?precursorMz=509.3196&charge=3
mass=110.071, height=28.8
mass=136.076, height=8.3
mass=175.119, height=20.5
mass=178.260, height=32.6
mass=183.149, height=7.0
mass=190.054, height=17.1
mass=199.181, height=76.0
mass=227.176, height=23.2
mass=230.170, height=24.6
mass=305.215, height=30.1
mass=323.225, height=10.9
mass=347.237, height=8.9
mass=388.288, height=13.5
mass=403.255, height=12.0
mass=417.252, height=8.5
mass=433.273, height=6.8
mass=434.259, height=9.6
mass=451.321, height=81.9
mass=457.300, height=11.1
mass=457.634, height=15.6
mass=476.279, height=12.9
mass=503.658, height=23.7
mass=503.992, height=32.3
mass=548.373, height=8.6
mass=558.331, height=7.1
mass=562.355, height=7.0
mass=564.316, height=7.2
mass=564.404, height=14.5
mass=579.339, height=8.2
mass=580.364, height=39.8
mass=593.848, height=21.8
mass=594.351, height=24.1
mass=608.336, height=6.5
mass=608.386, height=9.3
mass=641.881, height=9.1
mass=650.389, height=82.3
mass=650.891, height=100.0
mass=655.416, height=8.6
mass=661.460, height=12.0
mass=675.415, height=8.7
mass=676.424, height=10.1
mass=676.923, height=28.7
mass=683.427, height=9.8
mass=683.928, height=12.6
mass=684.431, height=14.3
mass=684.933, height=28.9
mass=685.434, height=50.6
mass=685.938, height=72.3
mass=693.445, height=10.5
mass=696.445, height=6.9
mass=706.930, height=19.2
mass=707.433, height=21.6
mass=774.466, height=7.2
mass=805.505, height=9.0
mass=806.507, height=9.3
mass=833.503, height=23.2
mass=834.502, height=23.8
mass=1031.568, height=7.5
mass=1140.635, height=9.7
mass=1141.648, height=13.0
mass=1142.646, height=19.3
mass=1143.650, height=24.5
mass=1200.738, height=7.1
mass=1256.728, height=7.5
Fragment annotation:
451.321 → y(1)+
580.364 → y(2)+
693.445 → y(3)+
558.331 → y(6)++
593.848 → y(7)++
650.389 → y(8)++
706.930 → y(9)++
227.176 → b(2)+
696.445 → b(6)+
833.503 → b(7)+
417.252 → b(7)++
562.355 → y(2)-H2O+
676.424 → y(3)-NH3+
641.881 → y(8)-NH3++
199.181 → a(2)+
805.505 → a(7)+
110.071 → H immonium
305.215 → intact tag
594.351 → y(7)++ M+1
650.891 → y(8)++ M+1
707.433 → y(9)++ M+1
806.507 → a(7)+ M+1
834.502 → b(7)+ M+1
Likeliest peptide: LIIAREHIEK[TMTpro]
Posterior probability: 0.99
Could also be: none found
Elemental formula: C63[13C]7H121N17[15N]2O18 | Calculated mass: 1524.9313 Da | Precursor mass error: +3.7 ppm | Bonds covered: 8 of 9 | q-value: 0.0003 | Precursor neutral mass: 1524.937 Da | Order not shown by the fragments: R5-E6

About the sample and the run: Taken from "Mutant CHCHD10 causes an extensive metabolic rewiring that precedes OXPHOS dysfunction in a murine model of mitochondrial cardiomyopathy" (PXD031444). Species: Mus musculus. The sample: material: heart. The peptides come from proteins digested with trypsin. Precursors were fragmented using HCD; instrument: Orbitrap Fusion Lumos.